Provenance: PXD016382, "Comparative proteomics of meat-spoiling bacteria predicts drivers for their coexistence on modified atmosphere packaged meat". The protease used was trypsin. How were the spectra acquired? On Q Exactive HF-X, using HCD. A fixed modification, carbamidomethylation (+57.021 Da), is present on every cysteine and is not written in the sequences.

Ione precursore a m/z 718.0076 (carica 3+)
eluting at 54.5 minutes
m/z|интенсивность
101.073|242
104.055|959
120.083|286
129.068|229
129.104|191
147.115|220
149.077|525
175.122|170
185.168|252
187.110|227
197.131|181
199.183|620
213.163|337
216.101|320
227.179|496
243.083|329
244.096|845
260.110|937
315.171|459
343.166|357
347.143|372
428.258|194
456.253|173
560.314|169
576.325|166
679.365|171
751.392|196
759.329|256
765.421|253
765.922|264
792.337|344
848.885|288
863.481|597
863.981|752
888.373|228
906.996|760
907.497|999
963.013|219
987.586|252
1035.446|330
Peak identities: y1 +R (175.12); y6 (759.33); y7 +E (888.37); y8 +F (1035.45); y13^2 (792.34); y14^2 +L (848.89); b2 +GA (129.07); b3 +D (244.10); b4 +V (343.17); b5 +L (456.25); a2 (101.07); a3 (216.10); a4 (315.17); a5 (428.26); immonium M (104.06); immonium F (120.08)
Rank 1: GADVLLADTNFFEGM[Oxidation]ENHR - 0.99
Molecular formula: C92H138N26O32S
Monoisotopic mass: 2150.9691 Da
Matched intensity: 37%
Bonds covered: 9 of 18
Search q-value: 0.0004
Order not shown by the fragments: G1-A2, A7-F11, G14-H18